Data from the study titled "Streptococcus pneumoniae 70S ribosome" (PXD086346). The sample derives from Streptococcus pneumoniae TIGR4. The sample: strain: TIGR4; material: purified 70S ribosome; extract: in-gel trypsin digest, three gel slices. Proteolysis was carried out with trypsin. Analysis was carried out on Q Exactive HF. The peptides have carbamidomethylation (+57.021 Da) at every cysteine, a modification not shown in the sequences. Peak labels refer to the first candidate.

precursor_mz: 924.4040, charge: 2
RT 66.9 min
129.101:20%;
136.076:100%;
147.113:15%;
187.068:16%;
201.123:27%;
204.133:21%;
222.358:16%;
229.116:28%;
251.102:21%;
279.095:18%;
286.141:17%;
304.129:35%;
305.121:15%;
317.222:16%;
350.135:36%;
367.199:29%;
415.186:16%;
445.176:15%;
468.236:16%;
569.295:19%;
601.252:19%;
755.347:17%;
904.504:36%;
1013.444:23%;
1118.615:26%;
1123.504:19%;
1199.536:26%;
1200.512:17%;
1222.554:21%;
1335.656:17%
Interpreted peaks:
ion	m/z
imm(Y)	136.076
int. DYA	350.135
y(3)	367.199
y(10)	1199.536
y(9)	1013.444
y(2)	204.133
y(5)	569.295
y(7)	755.347
b(4)	415.186
y(4)	468.236
b(2)	187.068
int. WEE	445.176
y(1)	147.113
Top candidate: ADIDYAWEEADTTYGK
How sure: 0.99
Other candidates: -
Chemical formula: C82H114N18O31; Theoretical neutral mass: 1846.7897 Da; Precursor error: +2.0 ppm; Matched intensity: 49%; Source protein: Small ribosomal subunit protein uS3 (rpsC, P0A4C3); Taxon: Streptococcus pneumoniae; Order taken from the database: A1-D2, I3-D4, Y5-A6, A10-D11